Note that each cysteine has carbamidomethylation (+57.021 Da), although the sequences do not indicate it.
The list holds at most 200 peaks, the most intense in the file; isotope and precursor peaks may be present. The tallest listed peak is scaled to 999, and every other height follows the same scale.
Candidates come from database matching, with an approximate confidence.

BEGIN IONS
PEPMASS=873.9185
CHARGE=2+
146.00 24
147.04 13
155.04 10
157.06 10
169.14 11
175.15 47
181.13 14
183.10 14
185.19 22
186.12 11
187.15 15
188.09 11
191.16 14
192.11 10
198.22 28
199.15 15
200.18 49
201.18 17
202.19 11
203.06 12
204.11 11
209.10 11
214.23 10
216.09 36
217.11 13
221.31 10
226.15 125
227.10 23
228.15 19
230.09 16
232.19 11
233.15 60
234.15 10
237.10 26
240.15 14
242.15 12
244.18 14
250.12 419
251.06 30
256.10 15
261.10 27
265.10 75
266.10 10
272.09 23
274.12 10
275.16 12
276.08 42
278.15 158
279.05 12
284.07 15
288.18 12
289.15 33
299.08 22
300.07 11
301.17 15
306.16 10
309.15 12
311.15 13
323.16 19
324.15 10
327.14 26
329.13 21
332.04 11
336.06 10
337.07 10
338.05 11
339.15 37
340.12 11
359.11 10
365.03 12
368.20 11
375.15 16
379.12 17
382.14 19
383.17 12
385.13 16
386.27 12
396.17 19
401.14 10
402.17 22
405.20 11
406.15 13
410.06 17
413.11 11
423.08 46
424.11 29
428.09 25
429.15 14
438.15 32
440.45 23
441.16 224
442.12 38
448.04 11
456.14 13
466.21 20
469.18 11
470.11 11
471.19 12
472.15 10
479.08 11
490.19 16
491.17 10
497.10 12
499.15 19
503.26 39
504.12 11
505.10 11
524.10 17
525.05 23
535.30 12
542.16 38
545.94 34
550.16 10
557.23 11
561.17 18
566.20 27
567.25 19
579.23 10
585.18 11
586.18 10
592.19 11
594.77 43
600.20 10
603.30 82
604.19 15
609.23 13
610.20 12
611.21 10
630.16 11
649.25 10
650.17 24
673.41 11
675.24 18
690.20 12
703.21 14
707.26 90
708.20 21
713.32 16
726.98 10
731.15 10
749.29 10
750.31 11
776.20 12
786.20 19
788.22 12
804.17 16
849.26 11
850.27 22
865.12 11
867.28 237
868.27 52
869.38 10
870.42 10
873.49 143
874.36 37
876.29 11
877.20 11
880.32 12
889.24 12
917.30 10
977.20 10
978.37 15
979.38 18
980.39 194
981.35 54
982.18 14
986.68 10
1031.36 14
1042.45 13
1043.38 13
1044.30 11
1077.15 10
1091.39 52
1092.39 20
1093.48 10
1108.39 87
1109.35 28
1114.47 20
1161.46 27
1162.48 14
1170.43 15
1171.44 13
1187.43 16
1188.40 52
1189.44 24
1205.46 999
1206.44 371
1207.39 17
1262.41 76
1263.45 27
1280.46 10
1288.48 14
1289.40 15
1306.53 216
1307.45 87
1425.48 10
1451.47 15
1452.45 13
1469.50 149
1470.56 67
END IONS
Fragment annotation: 175.15 (y_1); 250.12 (a_2); 261.10 (b_2-NH3); 272.09 (y_2-NH3); 278.15 (b_2); 289.15 (y_2); 402.17 (y_3); 423.08 (b_3-H2O); 441.16 (b_3); 442.12 (b_3 M+1); 503.26 (y_4); 504.12 (y_4 M+1); 525.05 (b_4-NH3); 542.16 (b_4); 603.30 (y_10++); 650.17 (y_5); 707.26 (y_6); 708.20 (y_6 M+1); 850.27 (y_7-NH3); 867.28 (y_7); 868.27 (y_7 M+1); 980.39 (y_8); 981.35 (y_8 M+1); 1091.39 (y_9-NH3); 1092.39 (y_9-NH3 M+1); 1108.39 (y_9); 1109.35 (y_9 M+1); 1188.40 (y_10-NH3); 1189.44 (y_10-NH3 M+1); 1205.46 (y_10); 1206.44 (y_10 M+1); 1306.53 (y_11); 1307.45 (y_11 M+1); 1469.50 (y_12); 1470.56 (y_12 M+1)
Likeliest peptide: NYYTPQICGFTINR
Chance of being right: 99%
Competing matches: none
Mods: only the fixed ones
Theoretical neutral mass: 1745.8195 Da
Precursor mass error: +1.7 ppm
Explained intensity: 58%
Measured neutral mass: 1745.822 Da

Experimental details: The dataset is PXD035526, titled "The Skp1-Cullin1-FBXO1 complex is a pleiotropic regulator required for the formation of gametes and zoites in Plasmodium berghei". The biological source of the sample is Plasmodium berghei anka. Conditions of this sample: strain: ANKA; extract: anti-HA co-immunoprecipitation. The fragment scans are low resolution (about ±0.5 m/z).